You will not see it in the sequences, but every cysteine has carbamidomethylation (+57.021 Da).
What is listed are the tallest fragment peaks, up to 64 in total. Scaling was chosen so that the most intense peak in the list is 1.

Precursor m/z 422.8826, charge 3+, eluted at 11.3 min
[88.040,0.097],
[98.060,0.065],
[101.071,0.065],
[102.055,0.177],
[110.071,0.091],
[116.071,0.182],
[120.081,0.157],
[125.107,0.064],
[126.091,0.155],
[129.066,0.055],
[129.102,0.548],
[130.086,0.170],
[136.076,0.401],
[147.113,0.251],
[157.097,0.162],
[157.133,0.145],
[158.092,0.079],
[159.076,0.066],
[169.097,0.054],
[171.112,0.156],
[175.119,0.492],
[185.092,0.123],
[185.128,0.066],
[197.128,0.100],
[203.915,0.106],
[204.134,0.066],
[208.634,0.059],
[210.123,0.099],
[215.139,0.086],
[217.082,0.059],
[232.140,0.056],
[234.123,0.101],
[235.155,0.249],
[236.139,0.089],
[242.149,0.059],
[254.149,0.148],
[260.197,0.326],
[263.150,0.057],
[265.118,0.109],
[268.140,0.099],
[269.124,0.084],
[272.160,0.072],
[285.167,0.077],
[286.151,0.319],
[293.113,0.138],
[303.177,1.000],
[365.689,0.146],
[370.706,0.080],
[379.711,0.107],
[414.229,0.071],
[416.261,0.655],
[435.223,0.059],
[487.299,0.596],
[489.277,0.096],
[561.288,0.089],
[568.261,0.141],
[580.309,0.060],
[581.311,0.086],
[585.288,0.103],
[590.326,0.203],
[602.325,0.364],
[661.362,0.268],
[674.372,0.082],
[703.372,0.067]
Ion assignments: y1 175.119 | y2 303.177 | y3 416.261 | y3++ 208.634 | y4 487.299 | y5 602.325 | y6 703.372 | b2 272.160 | b3 435.223 | y1-NH3 158.092 | y2-H2O 285.167 | y2-NH3 286.151 | b2-H2O 254.149 | int AI-CO 157.133 | int AI 185.128 | int TD 217.082 | int IQ 242.149 | int YE-CO 265.118 | int YE 293.113 | D immonium 88.040 | Q immonium 101.071 | E immonium 102.055 | K(ac)-NH3 immonium 126.091 | Y immonium 136.076
Best match: TK(ac)YETDAIQR
Chance of being right: 65%
Could also be: (ac)-TKYETDAIQR, 35%
The peaks do not settle the modification site.
Observed mass: 1265.626 Da

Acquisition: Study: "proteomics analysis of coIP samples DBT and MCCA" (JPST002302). Species: Mus musculus. The proteins were cleaved with trypsin. MS instrument: Q Exactive | fragmentation: HCD.